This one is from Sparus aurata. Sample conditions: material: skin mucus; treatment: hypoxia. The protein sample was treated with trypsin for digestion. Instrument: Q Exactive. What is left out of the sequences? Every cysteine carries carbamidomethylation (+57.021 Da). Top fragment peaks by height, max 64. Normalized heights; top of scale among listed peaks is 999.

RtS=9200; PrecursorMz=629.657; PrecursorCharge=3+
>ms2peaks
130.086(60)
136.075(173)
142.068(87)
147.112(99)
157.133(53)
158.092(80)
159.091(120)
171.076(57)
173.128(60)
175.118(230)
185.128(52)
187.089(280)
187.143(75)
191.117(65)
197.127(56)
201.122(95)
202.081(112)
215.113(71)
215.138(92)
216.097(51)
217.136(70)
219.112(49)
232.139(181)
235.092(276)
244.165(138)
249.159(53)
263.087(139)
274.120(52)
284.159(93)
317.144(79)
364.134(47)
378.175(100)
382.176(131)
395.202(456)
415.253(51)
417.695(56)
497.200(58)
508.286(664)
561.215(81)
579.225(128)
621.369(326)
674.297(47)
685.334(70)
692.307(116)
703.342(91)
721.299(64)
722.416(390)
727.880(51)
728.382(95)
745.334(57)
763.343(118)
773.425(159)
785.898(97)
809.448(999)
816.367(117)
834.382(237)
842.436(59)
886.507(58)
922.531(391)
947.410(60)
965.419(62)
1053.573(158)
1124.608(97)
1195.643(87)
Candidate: MMTSGAIAAMLSTILYGR
Estimated confidence: 0.99
Chemical formula: C81H139N21O24S3 | Calculated monoisotopic mass: 1885.9464 Da | Share of listed intensity explained: 74% | Backbone bonds with an ion: 14 of 17 | Species: Sparus aurata | Order not fixed by the main ion series: S4-A6
Peak annotations: y1 175.118 | y2 232.139 | y3 395.202 | y4 508.286 | y5 621.369 | y6 722.416 | y7 809.448 | y8 922.531 | y9 1053.573 | y10 1124.608 | y11 1195.643 | b2 263.087 | b3 364.134 | b6 579.225 | b7 692.307 | b8 763.343 | b9 834.382 | b10 965.419 | y1-NH3 158.092 | y2-NH3 215.113 | y3-NH3 378.175 | b6-H2O 561.215 | b7-H2O 674.297 | b8-H2O 745.334 | b9-H2O 816.367 | b10-H2O 947.410 | a2 235.092 | int(AI-CO) 157.133 | int(LS-CO) 173.128 | int(AI) 185.128 | int(TI-CO) 187.143 | int(TI-H2O) 197.127 | int(LS) 201.122 | int(TI) 215.138 | int(SGA) 216.097 | int(AAM) 274.120 | int(TSGA) 317.144 | int(LSTI) 415.253 | immonium Y 136.075